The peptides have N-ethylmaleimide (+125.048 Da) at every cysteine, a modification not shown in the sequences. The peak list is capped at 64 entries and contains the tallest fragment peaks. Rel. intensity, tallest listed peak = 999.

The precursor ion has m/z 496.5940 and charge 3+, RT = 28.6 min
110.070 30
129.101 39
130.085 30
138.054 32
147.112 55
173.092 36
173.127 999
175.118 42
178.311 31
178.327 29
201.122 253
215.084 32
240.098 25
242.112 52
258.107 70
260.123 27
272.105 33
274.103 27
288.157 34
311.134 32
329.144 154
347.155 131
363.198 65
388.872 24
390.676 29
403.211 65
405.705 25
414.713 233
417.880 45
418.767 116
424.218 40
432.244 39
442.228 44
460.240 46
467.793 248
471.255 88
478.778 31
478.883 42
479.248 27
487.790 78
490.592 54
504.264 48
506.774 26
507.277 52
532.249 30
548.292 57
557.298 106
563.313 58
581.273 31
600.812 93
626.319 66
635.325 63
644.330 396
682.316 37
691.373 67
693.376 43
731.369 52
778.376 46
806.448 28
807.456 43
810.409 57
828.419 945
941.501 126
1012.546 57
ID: SLSSTALPSHTSATK [99%]
Modified residues: none
Calculated monoisotopic mass: 1486.7627 Da
Explained intensity: 69%
Cleavages seen: 10 of 14
Matched peaks: 173.127 a2, 828.419 y8, 644.330 y6, 201.122 b2, 414.713 y8 2+, 347.155 int SSTA, 941.501 y9, 557.298 y11 2+, 600.812 y12 2+, 471.255 y9 2+, 626.319 y6-H2O, 635.325 y13-H2O 2+, 548.292 y11-H2O 2+, 810.409 y8-H2O, 1012.546 y10, 147.112 y1, 490.592 prec-H2O 3+, 242.112 int STA-H2O, 507.277 y5, 731.369 y7, 129.101 y1-H2O, 173.092 int TA, 288.157 b3, 130.085 y1-NH3, 110.070 imm(H), 260.123 int STA, 506.774 y10 2+, 405.705 y8-H2O 2+

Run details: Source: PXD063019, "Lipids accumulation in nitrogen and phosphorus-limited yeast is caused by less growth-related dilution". Species listed for the study: Yarrowia lipolytica and Rhodotorula toruloides. The peptides come from proteins digested with trypsin. Acquired with HCD fragmentation.